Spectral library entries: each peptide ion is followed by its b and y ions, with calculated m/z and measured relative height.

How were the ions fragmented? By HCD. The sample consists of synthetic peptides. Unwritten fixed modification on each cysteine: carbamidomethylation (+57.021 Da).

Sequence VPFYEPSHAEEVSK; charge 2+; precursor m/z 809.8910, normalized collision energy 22
147.113 40 y(1)
197.128 90 b(2)
234.145 90 y(2)
333.213 50 y(3)
344.197 100 b(3)
462.256 50 y(4)
492.243 20 y(9)²⁺
507.260 100 b(4)
636.303 320 b(5)
638.296 90 y(11)²⁺
643.788 80 b(11)²⁺
662.336 30 y(6)
693.322 80 b(12)²⁺
711.830 350 y(12)²⁺
736.838 60 b(13)²⁺
760.357 999 y(13)²⁺
799.394 10 y(7)
820.388 20 b(7)
886.427 20 y(8)
957.446 20 b(8)
983.479 539 y(9)
1028.484 20 b(9)
1112.522 170 y(10)
1157.526 20 b(10)
1275.585 130 y(11)
1286.569 70 b(11)
1385.637 80 b(12)
1422.654 150 y(12)
1472.669 30 b(13)

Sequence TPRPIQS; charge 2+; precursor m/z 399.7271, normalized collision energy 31
106.050 290 y(1)
199.108 20 b(2)
226.634 190 b(4)²⁺
234.108 50 y(2)
283.176 50 b(5)²⁺
355.209 360 b(3)
452.262 80 b(4)
565.346 999 b(5)
600.346 80 y(5)
693.404 140 b(6)
697.399 160 y(6)

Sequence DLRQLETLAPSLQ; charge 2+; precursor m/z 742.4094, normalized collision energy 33
147.076 619 y(1)
229.118 20 b(2)
260.160 460 y(2)
347.193 60 y(3)
385.219 40 b(3)
428.730 50 b(7)²⁺
444.245 999 y(4)
485.272 50 b(8)²⁺
513.278 20 b(4)
515.282 190 y(5)
520.790 70 b(9)²⁺
626.362 30 b(5)
755.405 110 b(6)
856.452 130 b(7)
969.536 290 b(8)
1040.573 909 b(9)
1224.658 100 b(11)
1337.742 60 b(12)

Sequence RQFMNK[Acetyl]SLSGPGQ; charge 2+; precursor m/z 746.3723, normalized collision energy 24
147.076 230 y(1)
204.098 60 y(2)
301.151 939 y(3)
358.172 849 y(4)
432.235 50 b(3)
445.204 539 y(5)
558.288 140 y(6)
563.276 80 b(4)
644.827 70 b(11)²⁺
645.320 150 y(7)
673.338 80 b(12)²⁺
847.424 300 b(6)
934.456 180 b(7)
1047.540 899 b(8)
1134.572 929 b(9)
1191.594 999 b(10)
1345.668 160 b(12)

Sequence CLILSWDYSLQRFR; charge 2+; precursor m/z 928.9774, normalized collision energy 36
175.119 160 y(1)
274.122 999 b(2)
322.187 90 y(2)
387.206 509 b(3)
478.288 20 y(3)
485.267 440 y(7)²⁺
500.290 50 b(4)
542.780 20 y(8)²⁺
635.820 50 y(9)²⁺
679.336 50 y(10)²⁺
719.431 20 y(5)
735.878 60 y(11)²⁺
792.420 50 y(12)²⁺
806.463 20 y(6)
888.428 10 b(7)
969.526 240 y(7)
1084.553 50 y(8)
1270.633 20 y(9)
1357.665 70 y(10)
1470.749 50 y(11)

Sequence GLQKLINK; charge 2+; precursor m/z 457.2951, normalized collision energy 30
147.113 618 y(1)
171.113 763 b(2)
261.156 999 y(2)
299.171 337 b(3)
308.213 22 y(5)²⁺
372.242 326 y(6)²⁺
374.240 460 y(3)
427.266 135 b(4)
428.784 236 y(7)²⁺
487.324 606 y(4)
540.350 438 b(5)
615.419 674 y(5)
653.434 258 b(6)
743.477 539 y(6)
767.477 90 b(7)

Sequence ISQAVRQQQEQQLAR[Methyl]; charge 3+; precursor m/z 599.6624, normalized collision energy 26
189.135 30 y(1)
201.123 130 b(2)
260.172 30 y(2)
329.182 30 b(3)
373.256 60 y(3)
400.219 60 b(4)
456.257 40 b(8)²⁺
499.287 20 b(5)
501.314 90 y(4)
520.286 40 b(9)²⁺
584.807 40 b(10)²⁺
629.373 130 y(5)
648.836 20 b(11)²⁺
649.850 220 y(10)²⁺
655.389 20 b(6)
699.384 340 y(11)²⁺
712.866 30 b(12)²⁺
734.903 689 y(12)²⁺
758.416 120 y(6)
783.447 10 b(7)
798.932 739 y(13)²⁺
842.448 999 y(14)²⁺
886.474 60 y(7)
911.506 30 b(8)

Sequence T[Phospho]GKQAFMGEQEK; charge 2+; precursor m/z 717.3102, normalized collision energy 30
147.113 80 y(1)
276.155 70 y(2)
404.214 80 y(3)
495.196 10 b(4)
533.257 40 y(4)
534.245 20 y(9)²⁺
590.278 240 y(5)
598.292 130 y(10)²⁺
626.803 140 y(11)²⁺
721.319 230 y(6)
868.387 320 y(7)
939.424 500 y(8)
1067.483 999 y(9)
1252.599 30 y(11)

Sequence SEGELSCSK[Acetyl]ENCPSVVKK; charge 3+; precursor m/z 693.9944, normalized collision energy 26
147.113 20 y(1)
217.082 210 b(2)
274.103 50 b(3)
275.208 30 y(2)
374.276 20 y(3)
403.146 60 b(4)
657.429 50 y(6)
659.345 30 y(11)²⁺
739.361 100 y(12)²⁺
782.877 380 y(13)²⁺
839.419 320 y(14)²⁺
903.940 70 y(15)²⁺
931.503 30 y(8)
932.451 999 y(16)²⁺
996.972 30 y(17)²⁺
1060.546 30 y(9)

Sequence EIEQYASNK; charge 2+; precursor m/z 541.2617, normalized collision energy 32
147.113 280 y(1)
243.134 320 b(2)
261.156 330 y(2)
291.648 40 y(5)²⁺
348.188 959 y(3)
355.677 40 y(6)²⁺
372.177 50 b(3)
419.225 989 y(4)
476.740 20 y(8)²⁺
500.235 30 b(4)
582.288 999 y(5)
710.347 320 y(6)
821.368 240 b(7)
839.389 899 y(7)
952.473 40 y(8)